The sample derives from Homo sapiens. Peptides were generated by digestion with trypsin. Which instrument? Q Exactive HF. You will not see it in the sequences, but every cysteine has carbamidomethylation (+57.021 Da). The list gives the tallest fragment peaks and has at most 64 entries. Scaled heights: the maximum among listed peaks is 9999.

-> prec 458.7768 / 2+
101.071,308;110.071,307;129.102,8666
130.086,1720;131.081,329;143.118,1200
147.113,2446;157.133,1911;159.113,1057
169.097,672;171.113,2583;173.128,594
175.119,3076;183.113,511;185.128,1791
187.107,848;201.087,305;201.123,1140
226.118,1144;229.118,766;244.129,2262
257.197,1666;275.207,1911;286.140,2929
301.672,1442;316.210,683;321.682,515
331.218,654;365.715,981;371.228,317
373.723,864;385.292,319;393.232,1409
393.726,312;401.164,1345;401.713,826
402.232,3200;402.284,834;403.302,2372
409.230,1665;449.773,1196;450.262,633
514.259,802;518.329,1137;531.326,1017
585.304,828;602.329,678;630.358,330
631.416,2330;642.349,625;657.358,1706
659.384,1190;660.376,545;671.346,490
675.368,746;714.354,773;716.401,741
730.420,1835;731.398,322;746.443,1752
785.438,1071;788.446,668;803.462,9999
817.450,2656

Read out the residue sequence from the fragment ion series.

Precursor record: m/z 458.7768 | charge 2+ | neutral mass 915.539 Da.

The y ladder begins at 19.018 (water plus a proton) and is read from the C-terminus:
y1 147.113: +128.095 = K
y2 275.207: +128.094 = K
y3 403.302: +128.095 = K
y4 518.329: +115.027 = D
y5 631.416: +113.087 = L/I
y6 746.443: +115.027 = D
y7 803.462: +57.019 = G
The gap from the last y ion to the whole peptide (MH+) is 113.08, which corresponds to L/I

b ions, from the N-terminus, starting at a proton (1.007):
b2 171.113: +170.106 = a gap, perhaps A + V, or G + L/I
b3 286.140: +115.027 = D
b5 514.259: +228.119 = a gap, perhaps D + L/I, or E + V
b6 642.349: +128.090 = K
From: last b ion; to: whole peptide (MH+ - H2O); difference: 256.19 = maybe K + K

Matched to IGDLDKKK, 915.539 Da calc. Telling L from I takes more than these masses.

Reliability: 99%
Fragment matches: [(147.113, "y1+"), (275.207, "y2+"), (403.302, "y3+"), (518.329, "y4+"), (631.416, "y5+"), (316.210, "y5++"), (746.443, "y6+"), (373.723, "y6++"), (803.462, "y7+"), (402.232, "y7++"), (171.113, "b2+"), (286.140, "b3+"), (514.259, "b5+"), (642.349, "b6+"), (321.682, "b6++"), (129.102, "y1-H2O+"), (130.086, "y1-NH3+"), (257.197, "y2-H2O+"), (385.292, "y3-H2O+"), (393.232, "y7-H2O++"), (393.726, "y7-NH3++"), (143.118, "a2+"), (449.773, "precursor-H2O++"), (450.262, "precursor-NH3++"), (201.123, "internal-DL-CO"), (229.118, "internal-DL"), (244.129, "internal-DK"), (401.164, "internal-GDLD")]